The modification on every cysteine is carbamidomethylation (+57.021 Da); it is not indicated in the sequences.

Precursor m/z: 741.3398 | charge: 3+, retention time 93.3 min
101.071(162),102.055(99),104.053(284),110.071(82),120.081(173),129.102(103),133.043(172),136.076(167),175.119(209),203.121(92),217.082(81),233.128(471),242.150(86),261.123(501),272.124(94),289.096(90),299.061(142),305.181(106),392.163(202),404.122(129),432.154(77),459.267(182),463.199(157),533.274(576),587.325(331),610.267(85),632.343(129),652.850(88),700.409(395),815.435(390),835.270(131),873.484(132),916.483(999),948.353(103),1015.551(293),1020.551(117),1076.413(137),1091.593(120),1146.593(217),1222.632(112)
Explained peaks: [(101.071, "Q immonium"), (104.053, "M immonium"), (133.043, "C(cam) immonium"), (175.119, "y1"), (217.082, "internal TD"), (242.150, "internal IQ"), (272.124, "b3"), (289.096, "internal CQ"), (404.122, "internal CQD"), (432.154, "b4"), (459.267, "y4"), (587.325, "y5"), (700.409, "y6"), (815.435, "y7"), (835.270, "b7"), (916.483, "y8"), (948.353, "b8"), (1015.551, "y9"), (1076.413, "b9"), (1146.593, "y10")]
Peptide call: GDVCQDCIQMVTDIQNAVR
Match confidence: 99%
PTMs: only the fixed ones; Molecular formula: C88H148N28O33S3; Cleavages seen: 12 of 18; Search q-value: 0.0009; Protein match: Prosaposin (PSAP, F6YQM5); Protein's organism: Equus caballus; Observed mass: 2220.998 Da; Specificity: one end was not made by the enzyme; Order not fixed by the main ion series: G1-V3, Q5-C7, N16-V18

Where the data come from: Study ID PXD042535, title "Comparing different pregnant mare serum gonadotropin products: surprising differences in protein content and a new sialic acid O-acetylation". The sample under study is from Equus caballus. Experimental condition: material: pregnant mare serum gonadotropin product; product: company D. Protein cleavage by trypsin. MS instrument: Q Exactive.